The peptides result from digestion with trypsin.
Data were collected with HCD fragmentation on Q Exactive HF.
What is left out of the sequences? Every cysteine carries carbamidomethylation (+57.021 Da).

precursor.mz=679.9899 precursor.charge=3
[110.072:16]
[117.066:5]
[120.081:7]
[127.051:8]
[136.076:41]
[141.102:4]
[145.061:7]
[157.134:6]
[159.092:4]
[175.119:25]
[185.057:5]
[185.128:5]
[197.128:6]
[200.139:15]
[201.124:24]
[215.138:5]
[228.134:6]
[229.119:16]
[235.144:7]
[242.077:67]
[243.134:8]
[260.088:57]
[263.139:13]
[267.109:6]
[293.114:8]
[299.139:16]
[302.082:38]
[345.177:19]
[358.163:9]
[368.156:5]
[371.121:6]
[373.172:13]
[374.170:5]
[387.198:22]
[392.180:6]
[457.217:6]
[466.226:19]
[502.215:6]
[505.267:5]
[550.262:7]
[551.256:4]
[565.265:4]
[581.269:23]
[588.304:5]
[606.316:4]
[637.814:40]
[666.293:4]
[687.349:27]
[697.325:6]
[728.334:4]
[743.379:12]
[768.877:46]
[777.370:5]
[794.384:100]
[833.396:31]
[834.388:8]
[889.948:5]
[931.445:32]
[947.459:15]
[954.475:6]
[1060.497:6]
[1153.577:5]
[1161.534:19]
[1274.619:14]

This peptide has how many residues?
It contains 17 residues.

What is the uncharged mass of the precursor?
The calculation (m/z − 1.00728) × 3 returns 2036.948 Da.

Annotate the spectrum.
110.07 -> immonium H, 117.07 -> a2, 120.08 -> immonium F, 127.05 -> b2-H2O, 136.08 -> immonium Y, 145.06 -> b2, 175.12 -> y1, 197.13 -> internal LT-H2O, 201.12 -> internal DL-CO, 215.14 -> internal LT, 229.12 -> internal DL, 235.14 -> internal YV-CO, 242.08 -> b3-H2O, 243.13 -> internal LE, 260.09 -> b3, 263.14 -> internal YV, 267.11 -> internal EH, 293.11 -> internal EY, 345.18 -> a4, 358.16 -> internal DLE, 368.16 -> internal TEH, 373.17 -> b4, 374.17 -> internal EYV-H2O, 387.20 -> y3, 392.18 -> internal EYV, 457.22 -> y7-H2O++, 466.23 -> y7++, 502.22 -> b5, 505.27 -> internal LEYV, 550.26 -> y4, 581.27 -> y9++, 637.81 -> y10++, 687.35 -> y11++, 697.33 -> y5, 768.88 -> y12++, 794.38 -> y6, 833.40 -> y13++, 889.95 -> y14++, 931.45 -> y7, 947.46 -> y15++, 1060.50 -> y8, 1161.53 -> y9, 1274.62 -> y10

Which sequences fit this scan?
GSDLEYVLTEHPFYPDR
Certainty: very strong, 99%

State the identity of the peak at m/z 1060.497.
Peak at m/z 1060.497, assigned y8: the last 8 residues (EHPFYPDR), charge 1+.